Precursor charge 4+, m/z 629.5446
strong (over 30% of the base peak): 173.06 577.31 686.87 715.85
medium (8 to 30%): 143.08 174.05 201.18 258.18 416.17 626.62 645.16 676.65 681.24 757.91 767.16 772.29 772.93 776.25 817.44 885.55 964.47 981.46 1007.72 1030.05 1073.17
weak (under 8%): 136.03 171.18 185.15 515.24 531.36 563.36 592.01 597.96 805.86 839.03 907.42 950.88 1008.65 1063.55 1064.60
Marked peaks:
416.17 y(4)
531.36 y(5) +D
645.16 y(6) +N
817.44 y(8) +TA
964.47 y(9) +F
1063.55 y(10) +V
839.03 y(15)^2
907.42 y(16)^2 +H
686.87 y(18)^3 +PF
1073.17 y(19)^2 +S
715.85 y(19)^3
201.18 b(2) +SL
258.18 b(3) +G
577.31 b(10)^2
776.25 b(14)^2
173.06 a(2)
1064.60 y(10) iso1
Top candidate: SLGISPFHEFAEVVFTANDSGPR with a calcium ion in place of two protons (+37.947 Da); the site is not settled - highly likely, 90%
Protein match: Transthyretin (TTR, O46375)
Species: Bos taurus

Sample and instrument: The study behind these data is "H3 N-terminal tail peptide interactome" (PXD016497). The sample was taken from Xenopus laevis. Conditions of this sample: material: egg extract; extract: biotinylated H3.3 N-terminal tail peptide pull-down, streptavidin beads. Proteolysis: trypsin. Precursors were fragmented using HCD; instrument: Orbitrap Fusion. Fragment tolerance: 0.5 m/z.